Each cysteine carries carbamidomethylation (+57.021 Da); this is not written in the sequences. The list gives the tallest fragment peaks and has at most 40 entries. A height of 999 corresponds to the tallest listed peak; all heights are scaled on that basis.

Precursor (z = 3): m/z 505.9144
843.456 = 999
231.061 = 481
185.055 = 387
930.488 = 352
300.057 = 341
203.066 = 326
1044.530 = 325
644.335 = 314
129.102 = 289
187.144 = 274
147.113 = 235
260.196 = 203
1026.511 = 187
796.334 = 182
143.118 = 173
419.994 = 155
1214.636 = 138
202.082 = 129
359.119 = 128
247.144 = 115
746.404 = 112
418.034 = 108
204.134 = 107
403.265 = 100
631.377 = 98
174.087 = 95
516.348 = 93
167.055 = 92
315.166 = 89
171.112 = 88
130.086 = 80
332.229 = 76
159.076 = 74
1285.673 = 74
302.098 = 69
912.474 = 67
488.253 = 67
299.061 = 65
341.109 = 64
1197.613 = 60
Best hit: DDAGINSPDDLAGKK, 99%
Modifications: none | Share of listed intensity explained: 66% | Bond coverage: 12 of 14 | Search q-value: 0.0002 | Source protein: ABC uptake transporter, substrate-binding protein (NVIE_028050, A0A060HUG7) | Measured neutral mass: 1514.721 Da
Peaks accounted for: y1-H2O 129.102, y1-NH3 130.086, internal GI-CO 143.118, y1 147.113, internal GI 171.112, internal NS-CO 174.087, internal NS 202.082, a2 203.066, b2 231.061, b3 302.098, internal INS 315.166, y3 332.229, b4-H2O 341.109, b4 359.119, y4 403.265, y5 516.348, y6 631.377, y7 746.404, y8 843.456, y9-H2O 912.474, y9 930.488, y10-H2O 1026.511, y10 1044.530, y12-NH3 1197.613, y12 1214.636, y13 1285.673

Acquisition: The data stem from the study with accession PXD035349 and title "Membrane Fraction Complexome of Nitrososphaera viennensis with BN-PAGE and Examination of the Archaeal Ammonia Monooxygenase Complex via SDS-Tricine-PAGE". Source species: Nitrososphaera viennensis EN76. Sample conditions: strain: EN76; material: membrane fraction; medium: freshwater medium with ammonium chloride and pyruvate; setting: continuous bioreactor culture; extract: n-dodecyl-beta-D-maltoside solubilised membrane proteins, gel bands. Proteins were cut into peptides with trypsin. Instrument: Q Exactive HF. Fragment peaks have been charge-reduced to 1+ wherever their charge could be determined.